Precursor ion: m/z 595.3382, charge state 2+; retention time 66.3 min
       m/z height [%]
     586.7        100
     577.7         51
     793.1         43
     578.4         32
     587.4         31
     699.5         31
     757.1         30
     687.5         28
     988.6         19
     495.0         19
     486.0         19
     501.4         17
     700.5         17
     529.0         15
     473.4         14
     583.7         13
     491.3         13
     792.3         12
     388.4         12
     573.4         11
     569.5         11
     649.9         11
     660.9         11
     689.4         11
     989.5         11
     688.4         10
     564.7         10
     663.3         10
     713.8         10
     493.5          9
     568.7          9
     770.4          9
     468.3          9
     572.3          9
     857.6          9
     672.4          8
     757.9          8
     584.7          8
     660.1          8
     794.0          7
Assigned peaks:
388.4 → y3
491.3 → b5
493.5 → y9 2+
501.4 → y4
572.3 → b6-H2O
573.4 → b6-NH3
586.7 → precursor-H2O 2+
672.4 → b7-NH3
689.4 → b7
699.5 → y6
700.5 → y6 13C
857.6 → y8
Rank 1: FGQSAVVINVR
Assignment confidence: confident, 99%
Chemical formula: C53H88N16O15
Monoisotopic mass: 1188.6615 Da
Matched intensity: 34%
Bonds covered: 5 of 10
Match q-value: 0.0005
Taxon: Magallana gigas
Measured neutral mass: 1188.662 Da
Residues the ladder does not order: F1-G2, S4-A5, N9-R11

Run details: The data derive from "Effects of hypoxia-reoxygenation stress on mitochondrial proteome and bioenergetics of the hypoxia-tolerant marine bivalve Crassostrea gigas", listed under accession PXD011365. The sample was taken from Magallana gigas. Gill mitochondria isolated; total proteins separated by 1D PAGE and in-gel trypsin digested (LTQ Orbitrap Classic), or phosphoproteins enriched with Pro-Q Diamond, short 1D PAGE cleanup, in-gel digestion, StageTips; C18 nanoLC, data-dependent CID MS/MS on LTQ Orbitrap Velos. The sample: material: gill mitochondria; extract: phosphoprotein-enriched mitochondrial proteins. Digestion of the proteins employed trypsin. Peptides were fragmented with CID. Fragment masses are of low resolution, good to about 0.5 m/z.